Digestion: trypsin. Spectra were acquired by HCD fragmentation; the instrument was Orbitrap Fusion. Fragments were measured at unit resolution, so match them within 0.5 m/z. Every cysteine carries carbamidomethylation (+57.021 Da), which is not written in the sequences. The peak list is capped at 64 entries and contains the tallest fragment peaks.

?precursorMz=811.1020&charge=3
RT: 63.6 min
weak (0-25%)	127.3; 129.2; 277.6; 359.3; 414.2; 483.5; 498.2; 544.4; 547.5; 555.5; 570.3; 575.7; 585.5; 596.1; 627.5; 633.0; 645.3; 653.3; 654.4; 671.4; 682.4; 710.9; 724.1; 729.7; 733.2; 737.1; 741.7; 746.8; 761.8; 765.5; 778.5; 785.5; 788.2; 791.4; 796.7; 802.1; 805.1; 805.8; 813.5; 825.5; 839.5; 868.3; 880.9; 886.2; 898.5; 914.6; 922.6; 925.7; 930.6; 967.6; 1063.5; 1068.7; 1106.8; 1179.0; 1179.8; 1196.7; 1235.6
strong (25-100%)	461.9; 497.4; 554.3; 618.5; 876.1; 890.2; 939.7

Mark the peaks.
554.3  y5
277.6  y5++
653.3  y6
839.5  y7
967.6  y8
1068.7  y9
1196.7  y10
785.5  b7
922.6  b8
461.9  b8++
497.4  b9++
1106.8  b10
1235.6  b11
618.5  b11++
682.4  b12++
733.2  b13++
796.7  b14++
890.2  b15++
939.7  b16++
710.9  y12-H2O++
724.1  b13-H2O++
930.6  b16-H2O++
805.1  p-H2O+++
555.5  y5 isotope

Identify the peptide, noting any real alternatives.
TLRETALHAIEQTQWVPPQGR (99%)

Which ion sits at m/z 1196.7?
The signal at m/z 1196.7 corresponds to y10, namely the last 10 residues (QTQWVPPQGR), charge 1+.

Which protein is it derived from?
Isoleucine--tRNA ligase (ileS, B7L2F7), residues 473 to 493.